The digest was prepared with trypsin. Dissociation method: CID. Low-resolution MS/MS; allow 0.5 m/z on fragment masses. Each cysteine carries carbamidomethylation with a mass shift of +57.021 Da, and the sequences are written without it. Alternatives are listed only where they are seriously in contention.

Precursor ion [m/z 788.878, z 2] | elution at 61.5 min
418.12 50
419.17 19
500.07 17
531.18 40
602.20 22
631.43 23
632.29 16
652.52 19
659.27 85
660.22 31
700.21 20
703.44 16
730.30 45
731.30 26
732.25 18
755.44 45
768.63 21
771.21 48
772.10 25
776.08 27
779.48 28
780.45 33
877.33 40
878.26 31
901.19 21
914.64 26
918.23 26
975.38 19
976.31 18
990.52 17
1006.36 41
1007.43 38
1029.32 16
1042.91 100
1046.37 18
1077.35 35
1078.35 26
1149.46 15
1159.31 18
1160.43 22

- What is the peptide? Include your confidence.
  NGEQAAEFAGALGWR (high)

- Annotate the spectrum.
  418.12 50 y3
419.17 19 y3 isotope
500.07 17 b5
531.18 40 y4
602.20 22 y5
631.43 23 ?
632.29 16 ?
652.52 19 ?
659.27 85 y6
660.22 31 y6 isotope
700.21 20 b7
703.44 16 y13++
730.30 45 y7
731.30 26 y7 isotope
732.25 18 ?
755.44 45 ?
768.63 21 ?
771.21 48 ?
772.10 25 ?
776.08 27 ?
779.48 28 ?
780.45 33 ?
877.33 40 y8
878.26 31 ?
901.19 21 b9-NH3
914.64 26 ?
918.23 26 b9
975.38 19 b10
976.31 18 ?
990.52 17 ?
1006.36 41 y9
1007.43 38 ?
1029.32 16 b11-NH3
1042.91 100 ?
1046.37 18 b11
1077.35 35 y10
1078.35 26 y10 isotope
1149.46 15 ?
1159.31 18 b12
1160.43 22 ?

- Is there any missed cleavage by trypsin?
  None were missed.

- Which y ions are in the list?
  y3, y4, y5, y6, y7, y8, y9, y10 and y13.